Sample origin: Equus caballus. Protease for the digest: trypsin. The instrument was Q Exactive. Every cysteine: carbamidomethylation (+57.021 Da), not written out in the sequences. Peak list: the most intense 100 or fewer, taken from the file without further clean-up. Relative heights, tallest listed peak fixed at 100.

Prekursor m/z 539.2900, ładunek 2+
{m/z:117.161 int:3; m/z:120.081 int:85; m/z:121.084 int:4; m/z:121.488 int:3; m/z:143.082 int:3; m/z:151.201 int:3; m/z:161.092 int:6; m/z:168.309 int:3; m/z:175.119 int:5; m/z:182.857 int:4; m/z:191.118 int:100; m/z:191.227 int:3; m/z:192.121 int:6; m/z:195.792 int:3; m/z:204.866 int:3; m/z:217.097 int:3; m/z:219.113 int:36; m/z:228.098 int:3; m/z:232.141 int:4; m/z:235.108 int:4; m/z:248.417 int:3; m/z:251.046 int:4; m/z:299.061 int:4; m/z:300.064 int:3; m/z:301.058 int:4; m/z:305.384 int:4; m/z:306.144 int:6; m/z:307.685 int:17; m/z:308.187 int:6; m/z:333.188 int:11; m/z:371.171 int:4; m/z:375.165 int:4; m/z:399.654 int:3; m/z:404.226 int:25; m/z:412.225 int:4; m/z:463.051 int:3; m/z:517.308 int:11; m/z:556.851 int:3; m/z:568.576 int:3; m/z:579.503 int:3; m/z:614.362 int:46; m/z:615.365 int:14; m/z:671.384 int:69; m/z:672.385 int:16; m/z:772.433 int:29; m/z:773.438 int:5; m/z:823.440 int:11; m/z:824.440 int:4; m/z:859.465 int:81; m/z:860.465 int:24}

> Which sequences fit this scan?
1. AFSTGPLATGR [99%]

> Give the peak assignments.
175.119 y1
232.141 y2
333.188 y3
404.226 y4
517.308 y5
614.362 y6
307.685 y6(2+)
671.384 y7
772.433 y8
859.465 y9
219.113 b2
306.144 b3
191.118 a2
217.097 internal FS-18
235.108 internal FS
120.081 F immonium
121.084 F immonium iso1
192.121 a2 iso1
308.187 y6(2+) iso1
615.365 y6 iso1
672.385 y7 iso1
773.438 y8 iso1
860.465 y9 iso1

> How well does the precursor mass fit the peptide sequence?
The error is +3.7 ppm relative to the theoretical m/z of 539.2880.